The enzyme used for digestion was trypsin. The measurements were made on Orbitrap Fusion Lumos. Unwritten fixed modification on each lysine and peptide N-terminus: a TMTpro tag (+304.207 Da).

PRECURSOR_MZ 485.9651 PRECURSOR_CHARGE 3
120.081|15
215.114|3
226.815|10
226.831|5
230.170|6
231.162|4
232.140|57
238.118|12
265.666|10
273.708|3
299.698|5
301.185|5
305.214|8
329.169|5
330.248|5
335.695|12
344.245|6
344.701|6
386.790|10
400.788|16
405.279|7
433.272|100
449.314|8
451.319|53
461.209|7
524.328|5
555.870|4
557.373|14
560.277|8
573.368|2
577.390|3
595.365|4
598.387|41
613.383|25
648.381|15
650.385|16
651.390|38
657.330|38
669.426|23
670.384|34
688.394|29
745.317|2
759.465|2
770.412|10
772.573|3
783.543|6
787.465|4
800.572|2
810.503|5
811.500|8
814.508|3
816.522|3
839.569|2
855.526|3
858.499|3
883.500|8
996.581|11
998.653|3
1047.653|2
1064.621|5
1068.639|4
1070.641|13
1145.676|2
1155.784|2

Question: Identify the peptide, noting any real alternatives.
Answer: QPASVAFK (confidence 99%)

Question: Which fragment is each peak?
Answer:
m/z 433.272: b1
m/z 451.319: y1
m/z 598.387: y2
m/z 670.384: b4-H2O
m/z 688.394: b4
m/z 669.426: y3
m/z 120.081: immonium F
m/z 305.214: cleaved tag
m/z 405.279: a1
m/z 299.698: y2(2+)
m/z 787.465: b5
m/z 858.499: b6
m/z 855.526: y5
m/z 573.368: a3
m/z 759.465: a5